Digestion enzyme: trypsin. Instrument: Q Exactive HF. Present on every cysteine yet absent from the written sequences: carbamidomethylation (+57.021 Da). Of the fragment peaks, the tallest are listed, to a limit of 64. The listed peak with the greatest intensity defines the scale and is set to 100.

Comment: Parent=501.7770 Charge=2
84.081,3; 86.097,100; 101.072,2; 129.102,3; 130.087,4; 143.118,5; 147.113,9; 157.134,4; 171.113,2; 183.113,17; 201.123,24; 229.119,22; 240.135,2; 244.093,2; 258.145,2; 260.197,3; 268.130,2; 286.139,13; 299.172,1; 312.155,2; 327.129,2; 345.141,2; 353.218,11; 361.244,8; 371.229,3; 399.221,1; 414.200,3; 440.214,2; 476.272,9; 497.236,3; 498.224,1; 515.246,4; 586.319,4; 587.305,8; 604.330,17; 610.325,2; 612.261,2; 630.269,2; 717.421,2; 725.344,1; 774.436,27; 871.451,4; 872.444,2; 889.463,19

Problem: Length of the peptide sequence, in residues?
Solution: It contains 9 residues.

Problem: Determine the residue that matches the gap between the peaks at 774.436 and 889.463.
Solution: For a gap of 115.027, the match is aspartate (D), with residue mass 115.027.

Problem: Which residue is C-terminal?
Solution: K, that is, lysine.

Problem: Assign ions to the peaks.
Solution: 147.113: y1 | 260.197: y2 | 361.244: y3 | 476.272: y4 | 604.330: y5 | 717.421: y6 | 774.436: y7 | 889.463: y8 | 229.119: b2 | 286.139: b3 | 399.221: b4 | 129.102: y1-H2O | 130.087: y1-NH3 | 586.319: y5-H2O | 587.305: y5-NH3 | 871.451: y8-H2O | 872.444: y8-NH3 | 268.130: b3-H2O | 725.344: b7-H2O | 201.123: a2 | 258.145: a3 | 371.229: a4 | 143.118: internal GL-CO | 171.113: internal GL | 244.093: internal QD | 299.172: internal GLQ | 327.129: internal QDT-H2O | 345.141: internal QDT | 414.200: internal DGLQ | 84.081: immonium K-NH3 | 86.097: immonium L/I | 101.072: immonium Q

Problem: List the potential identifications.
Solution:
1. LDGLQDTIK (99%)

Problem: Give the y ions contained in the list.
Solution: y1, y2, y3, y4, y5, y6, y7 and y8.